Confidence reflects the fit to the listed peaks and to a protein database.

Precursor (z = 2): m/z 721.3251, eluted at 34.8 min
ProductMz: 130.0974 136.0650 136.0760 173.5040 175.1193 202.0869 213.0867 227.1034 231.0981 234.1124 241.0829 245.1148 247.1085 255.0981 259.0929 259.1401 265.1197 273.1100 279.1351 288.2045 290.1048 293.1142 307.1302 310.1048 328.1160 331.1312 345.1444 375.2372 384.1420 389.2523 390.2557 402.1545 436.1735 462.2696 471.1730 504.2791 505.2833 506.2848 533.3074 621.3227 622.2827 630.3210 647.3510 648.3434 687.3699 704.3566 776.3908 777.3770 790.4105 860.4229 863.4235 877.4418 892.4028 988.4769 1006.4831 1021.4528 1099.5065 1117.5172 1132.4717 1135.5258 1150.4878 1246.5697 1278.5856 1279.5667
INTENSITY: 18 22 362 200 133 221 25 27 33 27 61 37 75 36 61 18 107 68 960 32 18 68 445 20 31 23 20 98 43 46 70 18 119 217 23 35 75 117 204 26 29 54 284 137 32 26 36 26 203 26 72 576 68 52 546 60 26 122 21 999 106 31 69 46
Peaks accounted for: y10 = 1135.5258, a2 = 279.1351, y8 = 877.4418, y9 = 1006.4831, b2 = 307.1302, Y immonium = 136.0760, y6 = 647.3510, y4 = 462.2696, y5 = 533.3074, y7 = 790.4105, y1 = 175.1193, y10-H2O = 1117.5172, b3 = 436.1735, y3 = 375.2372, y11 = 1278.5856, internal E(+14.02)E = 273.1100, internal EE-H2O = 241.0829, internal EE = 259.0929, y6-NH3 = 630.3210, y9-H2O = 988.4769, internal E(+14.02)EE-H2O = 384.1420, internal E(+14.02)E-CO = 245.1148, internal E(+14.02)E-H2O = 255.0981, internal SE(+14.02) = 231.0981, y2 = 288.2045, y8-NH3 = 860.4229, internal SE(+14.02)-H2O = 213.0867, internal SE(+14.02)N = 345.1444, internal E(+14.02)EE = 402.1545
Possible identities:
1. YE(+14.02)EESE(+14.02)NASSLR [fairly high]
Mods: methylation on E2 and methylation on E6; Elemental formula: C59H92N16O26; Protein: Paramyosin (MEDL_24660, A0A8S3RM96); Protein positions: 273-284; Organism: Mytilus edulis

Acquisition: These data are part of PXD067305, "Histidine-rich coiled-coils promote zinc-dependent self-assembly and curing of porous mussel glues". Organism of origin: Mytilus edulis. Enzyme: trypsin. Measurements were performed with Orbitrap Fusion as the instrument.